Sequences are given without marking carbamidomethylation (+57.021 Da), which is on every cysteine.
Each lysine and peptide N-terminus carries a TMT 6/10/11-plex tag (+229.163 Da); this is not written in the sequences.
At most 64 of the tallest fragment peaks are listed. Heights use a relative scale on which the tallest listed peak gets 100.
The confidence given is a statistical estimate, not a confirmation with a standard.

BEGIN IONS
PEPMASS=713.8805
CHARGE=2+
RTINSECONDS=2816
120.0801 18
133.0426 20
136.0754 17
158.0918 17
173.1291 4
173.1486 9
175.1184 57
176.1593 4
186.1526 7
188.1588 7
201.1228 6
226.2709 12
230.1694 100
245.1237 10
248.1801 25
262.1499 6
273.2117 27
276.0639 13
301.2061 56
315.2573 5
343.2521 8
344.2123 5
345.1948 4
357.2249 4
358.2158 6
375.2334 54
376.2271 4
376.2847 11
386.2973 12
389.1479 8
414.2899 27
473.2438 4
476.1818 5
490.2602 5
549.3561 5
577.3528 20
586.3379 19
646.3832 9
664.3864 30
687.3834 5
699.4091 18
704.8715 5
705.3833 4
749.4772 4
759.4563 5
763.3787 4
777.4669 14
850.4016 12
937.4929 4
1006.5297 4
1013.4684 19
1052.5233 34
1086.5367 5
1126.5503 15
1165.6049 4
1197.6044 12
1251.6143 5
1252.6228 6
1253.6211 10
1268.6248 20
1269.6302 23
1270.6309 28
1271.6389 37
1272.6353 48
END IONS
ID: AIYSLCDLSR, 99%
Molecular formula: C59[13C]4H104N15[15N]O19S
Error: -1.7 ppm
Share of listed intensity explained: 62%
Cleavages seen: 9 of 9
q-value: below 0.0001
From protein: General transcription factor 3C polypeptide 3 (GTF3C3, Q9Y5Q9)
Protein positions: 632-641
Organism: Homo sapiens
Order not fixed by the main ion series: none
Matched peaks: 175.1184 = y1 | 262.1499 = y2 | 375.2334 = y3 | 490.2602 = y4 | 763.3787 = y6 | 850.4016 = y7 | 1013.4684 = y8 | 1126.5503 = y9 | 301.2061 = b1 | 414.2899 = b2 | 577.3528 = b3 | 664.3864 = b4 | 777.4669 = b5 | 937.4929 = b6 | 1052.5233 = b7 | 1165.6049 = b8 | 158.0918 = y1-NH3 | 245.1237 = y2-NH3 | 357.2249 = y3-H2O | 759.4563 = b5-H2O | 273.2117 = a1 | 386.2973 = a2 | 549.3561 = a3 | 749.4772 = a5 | 704.8715 = precursor-H2O 2+ | 173.1291 = int. SL-CO | 201.1228 = int. SL | 276.0639 = int. CD | 389.1479 = int. LCD | 476.1818 = int. SLCD | 133.0426 = imm(C(cam)) | 136.0754 = imm(Y) | 230.1694 = cleaved tag

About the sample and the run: organism=Homo sapiens. enzyme=trypsin. Instrument: Orbitrap Fusion, HCD.